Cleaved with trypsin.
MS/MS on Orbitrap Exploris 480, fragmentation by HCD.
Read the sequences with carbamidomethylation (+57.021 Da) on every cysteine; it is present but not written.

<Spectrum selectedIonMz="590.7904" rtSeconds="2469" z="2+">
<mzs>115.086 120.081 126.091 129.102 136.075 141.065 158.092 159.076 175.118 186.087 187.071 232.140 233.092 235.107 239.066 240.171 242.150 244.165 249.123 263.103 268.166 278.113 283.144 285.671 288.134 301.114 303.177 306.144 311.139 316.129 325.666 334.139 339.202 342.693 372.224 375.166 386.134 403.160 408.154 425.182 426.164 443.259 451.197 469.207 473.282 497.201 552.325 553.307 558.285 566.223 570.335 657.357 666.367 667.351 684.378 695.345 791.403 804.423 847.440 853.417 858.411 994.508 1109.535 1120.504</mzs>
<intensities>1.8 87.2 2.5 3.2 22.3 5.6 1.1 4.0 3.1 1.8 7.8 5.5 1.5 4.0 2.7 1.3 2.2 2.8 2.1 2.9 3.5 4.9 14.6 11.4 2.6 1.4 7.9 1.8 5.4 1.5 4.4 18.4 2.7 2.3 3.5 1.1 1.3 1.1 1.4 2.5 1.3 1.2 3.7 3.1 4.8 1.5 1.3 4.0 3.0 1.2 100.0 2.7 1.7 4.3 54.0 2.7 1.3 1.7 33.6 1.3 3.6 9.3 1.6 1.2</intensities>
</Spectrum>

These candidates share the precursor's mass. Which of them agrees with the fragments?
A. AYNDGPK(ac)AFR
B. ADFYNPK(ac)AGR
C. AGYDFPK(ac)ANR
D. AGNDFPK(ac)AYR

Best fit: B
The b and y ion matches total 3 for A, 14 for B, 2 for C and 2 for D.

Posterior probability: 0.90
Fragment ions:
y1	175.12
y2	232.14
y3	303.18
y4	473.28
y5	570.34
y5++	285.67
y6	684.38
y6++	342.69
y7	847.44
y8	994.51
y9	1109.54
b2	187.07
b3	334.14
b4	497.20
y1-NH3	158.09
y5-NH3	553.31
y6-NH3	667.35
b3-H2O	316.13
a2	159.08
a3	306.14
a4	469.21
int. DF-CO	235.11
int. PK(ac)-CO	240.17
int. K(ac)A	242.15
int. DF	263.10
int. PK(ac)	268.17
int. YN	278.11
int. FY-CO	283.14
int. FY	311.14
int. PK(ac)A	339.20
int. YNP	375.17
int. FYN	425.18
int. DFY	426.16
imm F	120.08
imm K(ac)-NH3	126.09
imm Y	136.08